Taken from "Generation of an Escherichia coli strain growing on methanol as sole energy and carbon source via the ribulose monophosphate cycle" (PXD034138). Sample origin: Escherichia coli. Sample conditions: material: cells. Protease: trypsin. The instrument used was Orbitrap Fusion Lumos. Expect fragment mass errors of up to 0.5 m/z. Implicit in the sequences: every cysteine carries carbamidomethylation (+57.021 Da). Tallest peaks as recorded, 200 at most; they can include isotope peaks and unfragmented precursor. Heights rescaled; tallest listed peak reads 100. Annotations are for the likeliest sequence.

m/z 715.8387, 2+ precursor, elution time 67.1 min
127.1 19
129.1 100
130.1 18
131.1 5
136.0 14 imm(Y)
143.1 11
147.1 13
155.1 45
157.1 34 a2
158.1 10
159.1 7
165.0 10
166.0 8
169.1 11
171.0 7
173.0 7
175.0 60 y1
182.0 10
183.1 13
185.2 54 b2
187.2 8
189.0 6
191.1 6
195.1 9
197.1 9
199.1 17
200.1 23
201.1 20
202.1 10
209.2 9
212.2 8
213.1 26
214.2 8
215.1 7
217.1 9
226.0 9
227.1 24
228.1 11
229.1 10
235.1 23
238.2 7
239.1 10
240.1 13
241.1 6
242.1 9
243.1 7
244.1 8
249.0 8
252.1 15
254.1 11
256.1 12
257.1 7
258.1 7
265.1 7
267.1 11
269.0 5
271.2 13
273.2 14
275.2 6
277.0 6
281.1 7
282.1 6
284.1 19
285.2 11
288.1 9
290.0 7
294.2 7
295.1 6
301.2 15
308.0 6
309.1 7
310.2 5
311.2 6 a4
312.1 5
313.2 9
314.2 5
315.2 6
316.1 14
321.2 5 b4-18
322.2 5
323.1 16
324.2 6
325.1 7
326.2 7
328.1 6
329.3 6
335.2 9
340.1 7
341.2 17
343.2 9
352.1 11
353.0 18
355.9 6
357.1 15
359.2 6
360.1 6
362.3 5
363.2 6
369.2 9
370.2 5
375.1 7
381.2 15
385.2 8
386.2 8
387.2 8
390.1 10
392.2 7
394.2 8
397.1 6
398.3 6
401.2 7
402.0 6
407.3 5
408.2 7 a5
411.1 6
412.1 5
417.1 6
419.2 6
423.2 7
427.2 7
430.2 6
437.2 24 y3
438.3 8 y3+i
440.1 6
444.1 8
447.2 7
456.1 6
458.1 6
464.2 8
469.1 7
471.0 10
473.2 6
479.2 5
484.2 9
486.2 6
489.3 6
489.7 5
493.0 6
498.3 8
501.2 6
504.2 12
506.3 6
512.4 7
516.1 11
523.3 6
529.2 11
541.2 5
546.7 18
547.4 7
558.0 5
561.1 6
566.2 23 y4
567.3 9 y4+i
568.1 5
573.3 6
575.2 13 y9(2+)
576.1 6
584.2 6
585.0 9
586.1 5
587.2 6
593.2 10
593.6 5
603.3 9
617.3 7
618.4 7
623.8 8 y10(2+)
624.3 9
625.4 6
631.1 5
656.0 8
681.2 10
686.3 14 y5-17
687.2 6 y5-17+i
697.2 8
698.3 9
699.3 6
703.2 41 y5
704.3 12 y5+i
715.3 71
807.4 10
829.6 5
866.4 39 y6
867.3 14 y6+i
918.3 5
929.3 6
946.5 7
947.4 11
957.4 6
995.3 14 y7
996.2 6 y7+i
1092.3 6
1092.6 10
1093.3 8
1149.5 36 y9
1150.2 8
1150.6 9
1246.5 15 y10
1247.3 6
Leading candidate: ALPGPEYHEFDR
Match confidence: very strong
Error: +0.2 ppm | Matched intensity: 21% | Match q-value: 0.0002 | From protein: 5-oxoprolinase subunit C (pxpC, P75745) | Protein's organism: Escherichia coli | Observed mass: 1429.663 Da